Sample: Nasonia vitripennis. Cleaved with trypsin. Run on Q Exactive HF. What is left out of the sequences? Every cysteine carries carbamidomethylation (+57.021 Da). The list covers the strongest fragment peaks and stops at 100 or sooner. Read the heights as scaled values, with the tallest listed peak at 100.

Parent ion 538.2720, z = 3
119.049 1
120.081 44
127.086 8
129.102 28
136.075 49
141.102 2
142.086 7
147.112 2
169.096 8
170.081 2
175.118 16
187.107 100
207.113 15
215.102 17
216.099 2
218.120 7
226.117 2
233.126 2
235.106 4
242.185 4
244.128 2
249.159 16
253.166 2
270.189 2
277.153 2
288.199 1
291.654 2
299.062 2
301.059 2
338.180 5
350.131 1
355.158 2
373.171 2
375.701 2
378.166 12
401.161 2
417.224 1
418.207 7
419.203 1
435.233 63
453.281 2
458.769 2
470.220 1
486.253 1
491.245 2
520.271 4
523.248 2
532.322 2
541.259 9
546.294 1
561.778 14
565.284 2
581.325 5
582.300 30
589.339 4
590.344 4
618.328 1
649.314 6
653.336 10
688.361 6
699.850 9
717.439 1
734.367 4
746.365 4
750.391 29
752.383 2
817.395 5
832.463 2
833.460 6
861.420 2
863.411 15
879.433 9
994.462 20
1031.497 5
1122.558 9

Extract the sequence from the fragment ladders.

The precursor ion at m/z 538.2720 carries charge 3+, so its neutral mass is 1611.794 Da.

Take water plus a proton (19.018) as the start and read the y series from the C-terminus:
y1 175.118: +156.100 = R
y2 338.180: +163.062 = Y
y3 435.233: +97.053 = P
y4 582.300: +147.067 = F
y5 653.336: +71.036 = A
y6 750.391: +97.055 = P
y7 879.433: +129.042 = E
y8 994.462: +115.029 = D
y9 1122.558: +128.096 = K
Subtract the last y ion from the whole peptide (MH+): 490.24 = residues not identified by this step

Take a proton (1.007) as the start and read the b series from the N-terminus:
b2 215.102: +214.095 = tentatively D + V, order unknown
b3 378.166: +163.064 = Y
b4 491.245: +113.079 = L/I
b6 734.367: +243.122 = tentatively D + K, or R + S, order unknown
b7 863.411: +129.044 = E
b9 1031.497: +168.086 = tentatively A + P, order unknown

Together the steps give [214.095]YLKDEPAFPYR, with each open stretch written as its mass. I and L are not distinguished.

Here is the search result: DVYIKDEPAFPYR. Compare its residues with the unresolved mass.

DV weighs 214.095, for the gap of 214.095.
The peptide's calculated mass is 1611.793 Da.

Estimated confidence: 0.99
Interpreted peaks: {"120.081": "imm F", "136.075": "imm Y", "141.102": "PA-CO internal", "169.096": "PA internal", "175.118": "y1", "187.107": "a2", "215.102": "b2", "218.120": "y3^2+", "242.185": "IK internal", "244.128": "KD internal", "249.159": "YI-CO internal", "277.153": "YI internal", "291.654": "y4^2+", "338.180": "y2", "355.158": "KDE-H2O internal", "373.171": "KDE internal", "375.701": "y6^2+", "378.166": "b3", "417.224": "y3-H2O", "418.207": "y3-NH3", "435.233": "y3", "470.220": "KDEP internal", "486.253": "IKDE internal", "491.245": "b4", "520.271": "YIKD internal", "561.778": "y9^2+", "582.300": "y4", "618.328": "y10^2+", "653.336": "y5", "699.850": "y11^2+", "734.367": "b6", "750.391": "y6", "861.420": "y7-H2O", "863.411": "b7", "879.433": "y7", "994.462": "y8", "1031.497": "b9", "1122.558": "y9"}